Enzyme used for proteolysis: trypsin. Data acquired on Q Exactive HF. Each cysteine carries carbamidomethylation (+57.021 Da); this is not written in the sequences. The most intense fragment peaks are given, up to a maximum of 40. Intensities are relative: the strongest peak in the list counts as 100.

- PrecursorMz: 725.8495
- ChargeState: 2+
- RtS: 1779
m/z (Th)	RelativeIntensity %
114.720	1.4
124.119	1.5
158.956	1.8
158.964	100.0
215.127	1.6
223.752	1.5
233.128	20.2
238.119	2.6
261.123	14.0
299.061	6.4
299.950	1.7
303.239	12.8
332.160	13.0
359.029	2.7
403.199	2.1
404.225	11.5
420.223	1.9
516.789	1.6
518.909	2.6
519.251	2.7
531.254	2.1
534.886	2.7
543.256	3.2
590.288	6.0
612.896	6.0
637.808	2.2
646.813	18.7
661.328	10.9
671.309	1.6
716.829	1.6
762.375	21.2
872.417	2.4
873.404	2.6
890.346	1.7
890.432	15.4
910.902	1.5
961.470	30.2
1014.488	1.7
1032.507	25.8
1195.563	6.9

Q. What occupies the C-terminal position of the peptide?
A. R (arginine).

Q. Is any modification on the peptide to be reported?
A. Nope.

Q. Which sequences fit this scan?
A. GTPYAAQTAADSAAR (prob. 99%)

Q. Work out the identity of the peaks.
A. y4 404.225, y5 519.251, y6 590.288, y7 661.328, y8 762.375, y9 890.432, y10 961.470, y11 1032.507, y12 1195.563, y13++ 646.813, y9-H2O 872.417, y9-NH3 873.404, y11-H2O 1014.488, y13-H2O++ 637.808, b3-H2O 238.119, b6-H2O 543.256, b7-H2O 671.309, internal PY-CO 233.128, internal PY 261.123, internal PYA 332.160, internal PYAA 403.199, internal PYAAQ 531.254

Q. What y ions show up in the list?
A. y4, y5, y6, y7, y8, y9, y10, y11, y12 and y13.

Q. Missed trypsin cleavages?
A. None present.

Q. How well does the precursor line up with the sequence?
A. The m/z should be 725.8497 in theory, so the error is -0.3 ppm.

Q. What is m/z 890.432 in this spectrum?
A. mz=890.432; ion=y9; description=the last 9 residues (QTAADSAAR), charge 1+